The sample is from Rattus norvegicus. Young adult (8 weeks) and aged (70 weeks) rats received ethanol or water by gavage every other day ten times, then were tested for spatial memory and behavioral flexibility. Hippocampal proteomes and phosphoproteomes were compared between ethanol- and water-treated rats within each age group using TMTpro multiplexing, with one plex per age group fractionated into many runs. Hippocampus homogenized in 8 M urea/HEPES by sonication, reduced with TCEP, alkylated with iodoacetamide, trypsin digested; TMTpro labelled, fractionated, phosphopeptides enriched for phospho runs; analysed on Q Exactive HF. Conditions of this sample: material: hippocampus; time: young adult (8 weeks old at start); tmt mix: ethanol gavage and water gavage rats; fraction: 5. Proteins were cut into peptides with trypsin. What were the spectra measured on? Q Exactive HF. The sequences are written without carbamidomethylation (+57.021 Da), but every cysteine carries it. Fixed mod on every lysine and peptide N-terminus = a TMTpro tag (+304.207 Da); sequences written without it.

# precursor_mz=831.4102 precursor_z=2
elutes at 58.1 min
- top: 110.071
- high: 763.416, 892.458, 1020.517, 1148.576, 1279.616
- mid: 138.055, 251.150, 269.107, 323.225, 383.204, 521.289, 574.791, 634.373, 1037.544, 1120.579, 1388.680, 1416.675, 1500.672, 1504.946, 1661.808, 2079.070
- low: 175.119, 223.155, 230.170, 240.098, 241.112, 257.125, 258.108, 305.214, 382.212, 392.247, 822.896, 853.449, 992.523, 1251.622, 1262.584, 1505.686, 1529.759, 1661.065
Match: SELEEQQMHLN (firm, 99%)
Elemental formula: C63[13C]7H113N17[15N]2O25S | Calculated monoisotopic mass: 1660.8051 Da | Error: +0.4 ppm | Matched intensity: 83% | Bond coverage: 10 of 10 | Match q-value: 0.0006 | Observed mass: 1660.806 Da | Order not shown by the fragments: none
Fragment annotation: 110.07 H immonium | 223.16 internal HL-CO | 240.10 internal EQ-H2O | 241.11 internal MH-CO | 251.15 internal HL | 257.13 internal QQ | 258.11 internal EQ | 269.11 internal MH | 305.21 whole tag | 383.20 y_3+ | 392.25 b_1+ | 521.29 b_2+ | 634.37 b_3+ | 763.42 b_4+ | 822.90 parent-NH3++ | 892.46 b_5+ | 992.52 a_6+ | 1020.52 b_6+ | 1120.58 a_7+ | 1148.58 b_7+ | 1251.62 a_8+ | 1262.58 b_8-NH3+ | 1279.62 b_8+ | 1388.68 a_9+ | 1416.68 b_9+ | 1529.76 b_10+ | 1661.81 parent+